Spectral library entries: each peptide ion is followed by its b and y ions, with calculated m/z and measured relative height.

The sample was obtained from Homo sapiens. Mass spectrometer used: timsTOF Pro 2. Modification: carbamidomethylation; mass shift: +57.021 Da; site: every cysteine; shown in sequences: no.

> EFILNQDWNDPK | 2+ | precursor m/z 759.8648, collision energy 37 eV
244.166 ... 46 y2
277.118 ... 100 b2
359.193 ... 41 y3
390.202 ... 70 b3
473.235 ... 48 y4
503.286 ... 53 b4
617.329 ... 37 b5
659.315 ... 44 y5
745.388 ... 26 b6
774.342 ... 65 y6
902.400 ... 54 y7
1016.443 ... 40 y8
1046.494 ... 17 b8
1129.527 ... 10 y9

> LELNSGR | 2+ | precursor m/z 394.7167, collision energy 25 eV
232.140 ... 3 y2
243.134 ... 8 b2
319.172 ... 9 y3
356.218 ... 3 b3
433.215 ... 20 y4
470.261 ... 1 b4
546.299 ... 100 y5
557.293 ... 3 b5
675.342 ... 46 y6

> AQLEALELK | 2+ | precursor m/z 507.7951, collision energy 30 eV
260.197 ... 41 y2
313.187 ... 34 b3
389.239 ... 38 y3
502.324 ... 40 y4
573.361 ... 84 y5
702.403 ... 100 y6
755.393 ... 16 b7
815.487 ... 49 y7

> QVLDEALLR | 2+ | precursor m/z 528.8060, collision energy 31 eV
228.134 ... 34 b2
288.203 ... 21 y2
401.287 ... 33 y3
472.324 ... 44 y4
601.367 ... 63 y5
716.394 ... 100 y6
769.409 ... 12 b7
829.478 ... 83 y7
928.546 ... 33 y8

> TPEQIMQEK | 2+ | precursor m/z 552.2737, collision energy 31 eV
276.155 ... 39 y2
328.150 ... 58 b3
404.214 ... 28 y3
456.209 ... 54 b4
535.254 ... 95 y4
569.293 ... 57 b5
648.339 ... 100 y5
776.397 ... 47 y6
905.440 ... 46 y7
1002.492 ... 51 y8

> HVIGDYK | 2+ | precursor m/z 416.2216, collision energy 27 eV
237.135 ... 60 b2
310.176 ... 81 y2
350.219 ... 24 b3
407.240 ... 15 b4
425.203 ... 17 y3
482.225 ... 75 y4
522.267 ... 73 b5
595.309 ... 100 y5
694.377 ... 51 y6

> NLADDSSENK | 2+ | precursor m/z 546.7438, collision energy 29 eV
228.134 ... 33 b2
261.156 ... 19 y2
299.171 ... 31 b3
390.198 ... 7 y3
414.198 ... 22 b4
477.230 ... 29 y4
529.225 ... 8 b5
564.262 ... 4 y5
616.257 ... 4 b6
679.289 ... 31 y6
794.316 ... 66 y7
865.353 ... 100 y8
978.437 ... 10 y9

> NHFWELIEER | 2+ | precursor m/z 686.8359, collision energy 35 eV
252.109 ... 74 b2
304.162 ... 47 y2
399.178 ... 65 b3
433.204 ... 21 y3
546.288 ... 100 y4
585.257 ... 18 b4
659.372 ... 39 y5
788.415 ... 46 y6
974.494 ... 60 y7
1121.563 ... 19 y8